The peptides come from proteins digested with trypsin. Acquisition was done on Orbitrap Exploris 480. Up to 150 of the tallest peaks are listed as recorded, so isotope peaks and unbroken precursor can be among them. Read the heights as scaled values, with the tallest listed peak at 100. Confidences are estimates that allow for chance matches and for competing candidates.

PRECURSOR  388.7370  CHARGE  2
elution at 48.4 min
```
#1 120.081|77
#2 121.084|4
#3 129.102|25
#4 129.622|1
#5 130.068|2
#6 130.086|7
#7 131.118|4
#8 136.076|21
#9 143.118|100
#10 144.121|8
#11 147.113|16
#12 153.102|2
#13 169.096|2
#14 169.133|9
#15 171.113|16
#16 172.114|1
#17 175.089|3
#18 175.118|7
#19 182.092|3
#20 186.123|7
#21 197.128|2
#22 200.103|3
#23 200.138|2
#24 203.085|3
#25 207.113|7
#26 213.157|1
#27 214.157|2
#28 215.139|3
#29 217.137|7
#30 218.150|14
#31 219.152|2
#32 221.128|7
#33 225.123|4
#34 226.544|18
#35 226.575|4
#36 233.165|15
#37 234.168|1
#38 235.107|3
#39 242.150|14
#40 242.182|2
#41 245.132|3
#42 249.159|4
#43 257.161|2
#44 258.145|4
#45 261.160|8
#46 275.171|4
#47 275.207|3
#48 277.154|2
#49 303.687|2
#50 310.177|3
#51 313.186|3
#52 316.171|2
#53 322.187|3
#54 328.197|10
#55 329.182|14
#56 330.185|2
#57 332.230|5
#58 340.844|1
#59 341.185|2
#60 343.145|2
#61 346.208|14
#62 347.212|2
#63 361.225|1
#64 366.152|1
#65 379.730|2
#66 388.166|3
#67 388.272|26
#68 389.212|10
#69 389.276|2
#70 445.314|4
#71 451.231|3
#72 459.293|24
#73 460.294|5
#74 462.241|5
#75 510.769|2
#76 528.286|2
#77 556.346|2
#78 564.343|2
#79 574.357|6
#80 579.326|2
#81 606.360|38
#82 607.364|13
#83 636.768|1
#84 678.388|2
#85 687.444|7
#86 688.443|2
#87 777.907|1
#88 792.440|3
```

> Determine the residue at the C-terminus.
The residue is lysine (K).

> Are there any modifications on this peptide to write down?
No, nothing to report.

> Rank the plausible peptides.
GLFLQAK [firm, 98%]

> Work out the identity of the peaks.
a2 = 143.118 | imm. F = 120.081 | y5 = 606.360 | y1-H2O = 129.102 | y4 = 459.293 | b2 = 171.113 | y1 = 147.113 | internal-LF-CO = 233.165 | internal-LQ = 242.150 | y2 = 218.150 | y3-NH3 = 329.182 | y3 = 346.208 | y5+i = 607.364 | y3-H2O = 328.197 | a2+i = 144.121 | internal-LF = 261.160 | y1-NH3 = 130.086 | y4+i = 460.294 | imm. F+i = 121.084 | internal-QA = 200.103 | internal-LQA = 313.186 | y5^2 = 303.687 | y3-NH3+i = 330.185 | b2-H2O = 153.102 | y3+i = 347.212 | precursor-H2O^2 = 379.730 | y2-H2O = 200.138 | y2+i = 219.152 | internal-LQ-CO = 214.157 | internal-LF-CO+i = 234.168 | b2+i = 172.114

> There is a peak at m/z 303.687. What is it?
At m/z 303.687: y5^2, corresponding to the last 5 residues (FLQAK), charge 2+.

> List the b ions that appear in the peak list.
b2.

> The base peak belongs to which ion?
The peak at m/z 143.118 is a2: the first 2 residues (GL), charge 1+, minus CO.

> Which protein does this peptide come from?
L-glutamate gamma-semialdehyde dehydrogenase (Ferpe_1995, H9UEV0), residues 512 to 518.